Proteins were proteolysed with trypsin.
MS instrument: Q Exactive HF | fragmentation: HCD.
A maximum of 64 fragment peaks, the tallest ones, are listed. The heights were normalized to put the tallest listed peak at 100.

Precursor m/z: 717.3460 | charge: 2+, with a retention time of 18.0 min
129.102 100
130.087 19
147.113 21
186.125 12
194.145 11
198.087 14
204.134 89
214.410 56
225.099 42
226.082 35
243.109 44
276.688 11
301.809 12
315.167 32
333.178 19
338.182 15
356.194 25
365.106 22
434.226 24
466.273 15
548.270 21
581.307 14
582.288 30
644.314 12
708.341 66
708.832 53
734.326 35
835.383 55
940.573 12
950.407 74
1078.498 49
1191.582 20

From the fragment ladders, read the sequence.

Taking the precursor at m/z 717.3460 with its charge of 2+, we get a neutral mass of 1432.677 Da.

y ladder, starting at 19.018 for water plus a proton, read from the C-terminus:
y1 147.113: +128.095 = K
y2 204.134: +57.021 = G
y3 333.178: +129.044 = E
y4 434.226: +101.048 = T
y5 548.270: +114.044 = N
y7 734.326: +186.056 = possibly A + D, or E + G
y8 835.383: +101.057 = T
y9 950.407: +115.024 = D
y10 1078.498: +128.091 = K
y11 1191.582: +113.084 = L/I
Going from the last y ion to the whole peptide (MH+): 242.10 = possibly N + Q

b ions: N-terminus first, starting mass one proton (1.007):
b2 243.109: +242.102 = possibly N + Q
b3 356.194: +113.085 = L/I

Sequence with mass gaps: <242.102>LKDT<186.056>NTEGK. Read L as L or I.

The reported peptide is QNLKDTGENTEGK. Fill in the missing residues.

242.102 Da is QN, whose residues add up to 242.102.
186.056 Da is GE, whose residues add up to 186.064.
Total: 1432.679 Da calculated, 1432.677 Da from the precursor.

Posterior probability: 0.99
Fragment annotation: y1 = 147.113, y2 = 204.134, y3 = 333.178, y4 = 434.226, y5 = 548.270, y7 = 734.326, y8 = 835.383, y9 = 950.407, y10 = 1078.498, y11 = 1191.582, b2 = 243.109, b3 = 356.194, y1-H2O = 129.102, y1-NH3 = 130.087, y2-H2O = 186.125, y3-H2O = 315.167, y12-H2O²⁺ = 644.314, b2-H2O = 225.099, b2-NH3 = 226.082, b3-H2O = 338.182, b4-H2O = 466.273, b5-H2O = 581.307, b5-NH3 = 582.288, prec-H2O²⁺ = 708.341, prec-NH3²⁺ = 708.832